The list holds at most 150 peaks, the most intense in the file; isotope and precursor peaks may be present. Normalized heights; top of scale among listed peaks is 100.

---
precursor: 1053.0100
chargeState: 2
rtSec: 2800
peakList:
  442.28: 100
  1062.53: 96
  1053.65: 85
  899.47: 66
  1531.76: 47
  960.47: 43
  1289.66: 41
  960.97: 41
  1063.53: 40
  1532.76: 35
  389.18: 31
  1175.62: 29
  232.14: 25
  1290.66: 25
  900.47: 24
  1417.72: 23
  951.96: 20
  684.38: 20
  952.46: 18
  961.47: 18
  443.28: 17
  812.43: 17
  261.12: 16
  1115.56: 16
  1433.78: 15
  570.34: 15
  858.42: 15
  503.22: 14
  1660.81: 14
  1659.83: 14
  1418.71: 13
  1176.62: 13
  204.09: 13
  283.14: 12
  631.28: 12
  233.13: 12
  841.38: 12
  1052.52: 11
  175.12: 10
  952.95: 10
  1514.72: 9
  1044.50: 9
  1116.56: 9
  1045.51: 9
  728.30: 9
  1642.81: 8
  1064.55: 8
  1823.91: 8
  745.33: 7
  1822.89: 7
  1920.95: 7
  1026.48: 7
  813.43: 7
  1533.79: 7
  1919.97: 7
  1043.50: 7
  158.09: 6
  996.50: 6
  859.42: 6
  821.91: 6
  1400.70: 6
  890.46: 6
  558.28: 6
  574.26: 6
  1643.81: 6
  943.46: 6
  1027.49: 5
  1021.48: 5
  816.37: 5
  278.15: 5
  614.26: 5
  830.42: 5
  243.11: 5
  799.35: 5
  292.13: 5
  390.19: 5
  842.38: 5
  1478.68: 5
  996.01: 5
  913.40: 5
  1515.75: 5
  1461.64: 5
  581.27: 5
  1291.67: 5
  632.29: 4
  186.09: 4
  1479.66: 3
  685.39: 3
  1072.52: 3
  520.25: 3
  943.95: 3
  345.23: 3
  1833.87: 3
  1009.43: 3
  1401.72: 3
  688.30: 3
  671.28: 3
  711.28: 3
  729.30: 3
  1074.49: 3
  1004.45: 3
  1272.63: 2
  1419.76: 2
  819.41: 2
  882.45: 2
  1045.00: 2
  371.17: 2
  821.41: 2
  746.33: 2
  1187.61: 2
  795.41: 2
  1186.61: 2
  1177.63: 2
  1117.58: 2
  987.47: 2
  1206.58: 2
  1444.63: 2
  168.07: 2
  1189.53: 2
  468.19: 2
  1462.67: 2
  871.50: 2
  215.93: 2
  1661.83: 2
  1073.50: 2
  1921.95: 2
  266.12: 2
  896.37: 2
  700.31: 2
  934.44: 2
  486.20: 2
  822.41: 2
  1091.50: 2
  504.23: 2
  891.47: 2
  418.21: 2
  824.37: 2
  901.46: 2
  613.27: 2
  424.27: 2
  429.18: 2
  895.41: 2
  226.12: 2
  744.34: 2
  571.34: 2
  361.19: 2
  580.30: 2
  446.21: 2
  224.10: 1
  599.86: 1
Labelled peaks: 175.12 (y_1+); 232.14 (y_2+); 345.23 (y_3+); 442.28 (y_4+); 570.34 (y_5+); 684.38 (y_6+); 812.43 (y_7+); 899.47 (y_8+); 1062.53 (y_9+); 1175.62 (y_10+); 1289.66 (y_11+); 1417.72 (y_12+); 1531.76 (y_13+); 1659.83 (y_14+); 830.42 (y_14++); 1822.89 (y_15+); 1919.97 (y_16+); 960.47 (y_16++); 996.01 (y_17++); 186.09 (b_2+); 283.14 (b_3+); 446.21 (b_4+); 574.26 (b_5+); 688.30 (b_6+); 816.37 (b_7+); 1043.50 (b_9+); 1206.58 (b_10+); 424.27 (y_4-H2O+); 795.41 (y_7-NH3+); 882.45 (y_8-NH3+); 1272.63 (y_11-NH3+); 1400.70 (y_12-NH3+); 1514.72 (y_13-NH3+); 1642.81 (y_14-NH3+); 821.41 (y_14-H2O++); 821.91 (y_14-NH3++); 951.96 (y_16-NH3++); 987.47 (y_17-NH3++); 266.12 (b_3-NH3+); 429.18 (b_4-NH3+); 671.28 (b_6-NH3+); 1026.48 (b_9-NH3+); 1189.53 (b_10-NH3+); 158.09 (a_2+); 418.21 (a_4+); 1044.50 (precursor-NH3++); 226.12 (internal-QP); 233.13 (internal-PY-CO); 243.11 (internal-QN); 261.12 (internal-PY); 292.13 (internal-YQ); 371.17 (internal-QNQ); 389.18 (internal-PYQ); 503.22 (internal-PYQN); 631.28 (internal-PYQNQ); 745.33 (internal-PYQNQN); 390.19 (internal-PYQ isotope); 443.28 (y_4+ isotope); 504.23 (internal-PYQN isotope); 571.34 (y_5+ isotope); 685.39 (y_6+ isotope); 746.33 (internal-PYQNQN isotope); 813.43 (y_7+ isotope); 822.41 (y_14-NH3++ isotope); 900.47 (y_8+ isotope); 952.46 (y_16-NH3++ isotope); 960.97 (y_16++ isotope); 961.47 (y_16++ 2nd isotope); 1045.00 (precursor-NH3++ isotope); 1063.53 (y_9+ isotope); 1176.62 (y_10+ isotope); 1290.66 (y_11+ isotope); 1291.67 (y_11+ 2nd isotope); 1401.72 (y_12-NH3+ isotope); 1418.71 (y_12+ isotope); 1532.76 (y_13+ isotope); 1643.81 (y_14-NH3+ isotope); 1823.91 (y_15+ isotope)
Top candidate: NAPYQNQNIYSQNQPLGR
Probability: 99%
Could also be: -
Mods: none
Calculated monoisotopic mass: 2104.0086 Da
Mass error: -1.5 ppm
Explained intensity: 73%
Backbone bonds with an ion: 17 of 17
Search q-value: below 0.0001

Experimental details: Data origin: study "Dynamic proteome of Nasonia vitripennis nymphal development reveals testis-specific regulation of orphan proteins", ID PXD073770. Sample source (organism): Nasonia vitripennis. Protease for the digest: trypsin. The experiment used Q Exactive HF as its mass spectrometer.